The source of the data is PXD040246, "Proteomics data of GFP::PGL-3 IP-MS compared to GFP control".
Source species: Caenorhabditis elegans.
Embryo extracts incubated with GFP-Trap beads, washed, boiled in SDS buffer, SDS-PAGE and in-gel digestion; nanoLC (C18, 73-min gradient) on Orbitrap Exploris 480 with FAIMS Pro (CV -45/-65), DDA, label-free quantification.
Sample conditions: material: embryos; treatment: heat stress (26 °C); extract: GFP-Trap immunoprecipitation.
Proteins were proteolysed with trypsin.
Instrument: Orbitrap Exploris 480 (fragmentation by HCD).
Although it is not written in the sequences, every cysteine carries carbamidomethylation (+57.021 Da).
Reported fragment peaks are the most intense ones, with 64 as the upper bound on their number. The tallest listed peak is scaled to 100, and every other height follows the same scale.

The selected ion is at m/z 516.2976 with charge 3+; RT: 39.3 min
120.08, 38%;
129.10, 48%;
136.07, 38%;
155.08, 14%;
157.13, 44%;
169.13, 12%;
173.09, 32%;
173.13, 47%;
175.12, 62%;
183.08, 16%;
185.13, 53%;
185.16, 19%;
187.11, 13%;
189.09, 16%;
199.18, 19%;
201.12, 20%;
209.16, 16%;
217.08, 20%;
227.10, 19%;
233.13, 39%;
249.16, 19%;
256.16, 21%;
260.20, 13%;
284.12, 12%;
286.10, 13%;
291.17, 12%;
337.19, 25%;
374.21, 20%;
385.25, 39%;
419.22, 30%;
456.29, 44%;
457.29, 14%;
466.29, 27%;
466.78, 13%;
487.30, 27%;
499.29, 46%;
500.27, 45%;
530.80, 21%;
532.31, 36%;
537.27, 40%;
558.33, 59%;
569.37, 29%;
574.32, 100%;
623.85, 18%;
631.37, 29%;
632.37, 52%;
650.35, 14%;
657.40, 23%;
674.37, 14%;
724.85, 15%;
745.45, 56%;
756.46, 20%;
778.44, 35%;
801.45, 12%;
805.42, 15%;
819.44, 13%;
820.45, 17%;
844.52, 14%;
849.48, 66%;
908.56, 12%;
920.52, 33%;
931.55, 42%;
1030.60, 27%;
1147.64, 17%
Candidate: M(ox)IGAKPLYVALAQR (99%)
Error: +0.5 ppm; Backbone bonds with an ion: 7 of 13; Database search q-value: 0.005; Species: Caenorhabditis elegans; Measured neutral mass: 1545.871 Da; Order taken from the database: M1-K5, P6-L7, A12-Q13
Fragment annotation:
  175.12 y1
  374.21 y3
  487.30 y4
  558.33 y5
  657.40 y6
  820.45 y7
  1030.60 y9
  233.13 a2
  136.07 immonium Y